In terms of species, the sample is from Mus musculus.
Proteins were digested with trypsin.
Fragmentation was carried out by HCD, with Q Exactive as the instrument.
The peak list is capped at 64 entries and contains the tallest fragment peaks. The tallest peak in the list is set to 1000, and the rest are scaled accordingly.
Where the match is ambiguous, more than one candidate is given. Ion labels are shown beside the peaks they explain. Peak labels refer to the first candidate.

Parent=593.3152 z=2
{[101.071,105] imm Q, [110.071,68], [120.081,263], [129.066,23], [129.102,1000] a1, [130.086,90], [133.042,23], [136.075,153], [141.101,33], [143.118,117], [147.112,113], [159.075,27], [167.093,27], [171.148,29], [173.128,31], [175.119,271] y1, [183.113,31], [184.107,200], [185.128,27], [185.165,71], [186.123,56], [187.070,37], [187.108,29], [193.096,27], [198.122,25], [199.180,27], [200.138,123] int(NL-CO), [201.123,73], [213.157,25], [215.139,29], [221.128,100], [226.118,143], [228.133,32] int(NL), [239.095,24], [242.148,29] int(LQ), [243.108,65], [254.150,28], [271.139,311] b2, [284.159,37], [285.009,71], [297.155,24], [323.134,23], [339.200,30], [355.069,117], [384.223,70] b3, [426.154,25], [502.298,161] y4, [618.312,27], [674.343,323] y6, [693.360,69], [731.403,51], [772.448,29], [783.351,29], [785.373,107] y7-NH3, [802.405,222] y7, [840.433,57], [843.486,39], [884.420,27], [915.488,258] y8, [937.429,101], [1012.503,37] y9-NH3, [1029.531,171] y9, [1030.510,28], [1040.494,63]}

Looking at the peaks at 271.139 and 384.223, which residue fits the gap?
The interval measures 113.084 and matches leucine or isoleucine (L/I), residue mass 113.084.

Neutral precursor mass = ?
Taking the proton mass 1.00728 off the m/z and then multiplying by 2 gives 1184.616 Da.

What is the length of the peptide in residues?
Length: 10 residues.

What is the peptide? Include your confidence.
[Carbamidomethyl]-VNLQGDIVDR - 0.85 or something else - 0.15